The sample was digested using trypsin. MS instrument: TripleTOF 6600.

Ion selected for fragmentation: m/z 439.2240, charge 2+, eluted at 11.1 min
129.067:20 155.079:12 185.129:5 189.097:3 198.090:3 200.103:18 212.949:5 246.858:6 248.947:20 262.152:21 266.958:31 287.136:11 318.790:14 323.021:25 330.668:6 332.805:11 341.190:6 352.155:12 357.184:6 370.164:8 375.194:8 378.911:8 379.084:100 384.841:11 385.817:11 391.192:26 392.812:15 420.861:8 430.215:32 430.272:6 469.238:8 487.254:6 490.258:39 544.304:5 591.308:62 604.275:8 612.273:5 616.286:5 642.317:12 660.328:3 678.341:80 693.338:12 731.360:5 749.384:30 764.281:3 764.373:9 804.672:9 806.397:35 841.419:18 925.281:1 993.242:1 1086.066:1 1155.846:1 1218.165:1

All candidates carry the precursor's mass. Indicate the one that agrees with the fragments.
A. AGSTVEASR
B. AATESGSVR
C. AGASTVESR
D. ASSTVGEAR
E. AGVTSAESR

Candidate C.

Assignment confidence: 99%
Ion assignments:
129.067,b2
200.103,b3
262.152,y2
287.136,b4
330.668,y6-H2O(2+)
375.194,y7(2+)
391.192,y3
430.215,precursor-H2O(2+)
469.238,b6-H2O
487.254,b6
490.258,y4
591.308,y5
616.286,b7
660.328,y6-H2O
678.341,y6
731.360,y7-H2O
749.384,y7
806.397,y8